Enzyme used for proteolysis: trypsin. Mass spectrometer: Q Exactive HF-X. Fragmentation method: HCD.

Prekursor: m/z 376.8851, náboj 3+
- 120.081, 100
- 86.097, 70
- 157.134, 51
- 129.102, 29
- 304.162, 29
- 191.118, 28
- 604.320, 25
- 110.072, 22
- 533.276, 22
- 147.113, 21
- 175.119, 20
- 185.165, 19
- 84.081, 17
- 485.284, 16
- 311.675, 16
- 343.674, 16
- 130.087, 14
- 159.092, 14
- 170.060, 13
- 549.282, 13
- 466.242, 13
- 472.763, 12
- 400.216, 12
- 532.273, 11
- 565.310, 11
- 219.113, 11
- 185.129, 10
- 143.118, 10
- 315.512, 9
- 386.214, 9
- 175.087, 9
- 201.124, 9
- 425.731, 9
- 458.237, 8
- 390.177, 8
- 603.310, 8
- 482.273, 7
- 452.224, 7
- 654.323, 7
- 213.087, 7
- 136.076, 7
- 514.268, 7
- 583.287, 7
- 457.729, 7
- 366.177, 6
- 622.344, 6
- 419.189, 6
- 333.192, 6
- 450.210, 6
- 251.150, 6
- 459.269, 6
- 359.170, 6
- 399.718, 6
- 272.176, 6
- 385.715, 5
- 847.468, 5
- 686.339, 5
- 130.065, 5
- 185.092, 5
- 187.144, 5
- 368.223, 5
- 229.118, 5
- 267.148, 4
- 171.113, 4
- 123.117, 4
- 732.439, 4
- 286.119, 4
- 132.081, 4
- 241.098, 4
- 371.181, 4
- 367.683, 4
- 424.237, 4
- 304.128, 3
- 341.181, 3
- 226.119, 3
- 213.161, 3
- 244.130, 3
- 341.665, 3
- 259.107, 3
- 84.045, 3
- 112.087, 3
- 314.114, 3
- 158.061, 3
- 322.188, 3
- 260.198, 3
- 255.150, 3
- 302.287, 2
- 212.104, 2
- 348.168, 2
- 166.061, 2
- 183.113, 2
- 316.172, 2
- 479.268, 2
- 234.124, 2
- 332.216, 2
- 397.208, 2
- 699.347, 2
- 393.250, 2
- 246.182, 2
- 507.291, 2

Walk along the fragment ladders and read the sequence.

Given a precursor m/z of 376.8851 and a charge of 3+, the neutral mass equals 1127.633 Da.

Take water plus a proton (19.018) as the start and read the y series from the C-terminus:
y1 147.113: +128.095 = K
y2 246.182: +99.069 = V
y3 393.250: +147.068 = F
y4 507.291: +114.041 = N
y6 732.439: +225.148 = a gap that may be K + P (this step gives no order)
y7 847.468: +115.029 = D
Mass difference, last y ion to MH+: 281.17 = an open gap

b-ion ladder, read starting at the N-terminus, from a single proton (1.007):
b2 185.129: +184.122 = a gap that may be A + L/I (this step gives no order)
b4 397.208: +212.079 = a gap that may be D + P (this step gives no order)

From b 185.129, y 847.468 and the neutral mass: 97.05 = P

The steps fix <184.122>PD<225.148>NFVK, where a mass stands for residues that they leave open.

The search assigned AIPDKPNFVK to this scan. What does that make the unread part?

AI weighs 184.121, for the gap of 184.122.
KP weighs 225.148, for the gap of 225.148.
Total: 1127.634 Da calculated, 1127.633 Da from the precursor.

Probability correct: 99%
Fragment annotation:
mz,ion
147.113,y1
246.182,y2
393.250,y3
507.291,y4
732.439,y6
847.468,y7
424.237,y7^2
472.763,y8^2
315.512,y8^3
185.129,b2
397.208,b4
129.102,y1-H2O
130.087,y1-NH3
157.134,a2
341.181,internal-PDK
359.170,internal-PNF
458.237,internal-PNFV
699.347,internal-PDKPNF
84.081,immonium K-NH3
86.097,immonium L/I
120.081,immonium F